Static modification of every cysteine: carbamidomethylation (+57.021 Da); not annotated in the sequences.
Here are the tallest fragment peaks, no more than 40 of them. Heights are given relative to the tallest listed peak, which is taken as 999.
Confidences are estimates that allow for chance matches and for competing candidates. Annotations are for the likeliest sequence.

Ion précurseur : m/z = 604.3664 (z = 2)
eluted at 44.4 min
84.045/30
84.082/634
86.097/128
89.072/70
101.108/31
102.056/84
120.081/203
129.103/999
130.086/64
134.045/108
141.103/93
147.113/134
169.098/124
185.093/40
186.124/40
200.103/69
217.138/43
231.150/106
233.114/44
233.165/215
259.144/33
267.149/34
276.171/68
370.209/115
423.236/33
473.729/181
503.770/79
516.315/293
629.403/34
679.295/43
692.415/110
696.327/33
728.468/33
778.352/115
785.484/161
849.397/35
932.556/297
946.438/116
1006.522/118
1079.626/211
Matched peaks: 147.113 = y1 +K, 516.315 = y5, 629.403 = y6 +I, 728.468 = y7 +V, 785.484 = y8 +G, 932.556 = y9 +F, 1079.626 = y10 +F, 276.171 = b2 +KF, 423.236 = b3 +F, 692.415 = b6 +GVI, 129.103 = y1-H2O, 130.086 = y1-NH3, 259.144 = b2-NH3, 101.108 = a1, 370.209 = int(PSGK), 84.082 = immonium K-NH3, 86.097 = immonium L/I, 120.081 = immonium F
Potential peptides:
1) KFFGVIPSGKK (0.99)
Calculated mass: 1206.7125 Da | Precursor error: +4.8 ppm | Matched intensity: 66% | Cleavages seen: 7 of 10 | From protein: Replication factor C subunit 1 (RFC1, P35251) | Protein positions: 5-15 | Observed mass: 1206.718 Da

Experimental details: The sample was obtained from Homo sapiens. Proteolytic enzyme: trypsin. Acquired with HCD fragmentation.